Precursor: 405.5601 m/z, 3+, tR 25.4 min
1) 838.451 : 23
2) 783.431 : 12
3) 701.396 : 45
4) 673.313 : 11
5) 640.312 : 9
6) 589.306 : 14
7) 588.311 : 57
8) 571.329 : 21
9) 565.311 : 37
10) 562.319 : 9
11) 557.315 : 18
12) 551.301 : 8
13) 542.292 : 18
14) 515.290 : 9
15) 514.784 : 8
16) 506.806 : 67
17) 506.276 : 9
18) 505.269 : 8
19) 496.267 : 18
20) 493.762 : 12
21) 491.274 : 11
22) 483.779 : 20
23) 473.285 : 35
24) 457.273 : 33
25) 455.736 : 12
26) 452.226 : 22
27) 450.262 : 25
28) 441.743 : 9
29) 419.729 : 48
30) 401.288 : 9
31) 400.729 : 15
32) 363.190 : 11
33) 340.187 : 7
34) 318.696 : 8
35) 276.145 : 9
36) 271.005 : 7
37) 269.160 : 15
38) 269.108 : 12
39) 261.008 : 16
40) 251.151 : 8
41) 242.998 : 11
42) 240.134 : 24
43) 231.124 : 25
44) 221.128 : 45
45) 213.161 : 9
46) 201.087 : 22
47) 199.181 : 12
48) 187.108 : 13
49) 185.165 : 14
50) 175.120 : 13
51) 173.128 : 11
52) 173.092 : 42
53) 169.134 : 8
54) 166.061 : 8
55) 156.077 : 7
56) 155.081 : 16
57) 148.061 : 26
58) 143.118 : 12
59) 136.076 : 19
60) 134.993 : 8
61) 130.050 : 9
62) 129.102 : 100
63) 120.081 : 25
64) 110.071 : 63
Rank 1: TFKHLDGRQI
Conf.: 99%
Modified residues: none; Molecular formula: C54H87N17O15; Calculated monoisotopic mass: 1213.6568 Da; Precursor mass error: +1.4 ppm; Share of listed intensity explained: 33%; Measured neutral mass: 1213.658 Da; Residues whose order the peaks leave open: G7-Q9
Peak identities: y4 at 473.285, y5 at 588.311, y6 at 701.396, y7 at 838.451, y7++ at 419.729, y8++ at 483.779, y9++ at 557.315, b9++ at 542.292, b4-H2O at 496.267, b6-NH3++ at 363.190, a2 at 221.128, immonium H at 110.071, immonium F at 120.081

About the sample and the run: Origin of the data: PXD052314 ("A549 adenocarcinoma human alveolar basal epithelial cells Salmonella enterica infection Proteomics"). The study covers Escherichia coli and Homo sapiens. The study asks whether proteasome-derived peptides act as antimicrobial defense peptides and how proteasome composition changes during bacterial infection. A549 lung epithelial cells were infected with Salmonella enterica for 1 or 4 hours in triplicate and analysed by whole-cell shotgun proteomics, peptidomics of proteasome-derived peptides (MAPP) and proteasome pull-down proteomics. Sample preparation did not include digestion with a protease. The instrument in this experiment was Orbitrap Exploris 480; ions were fragmented by HCD.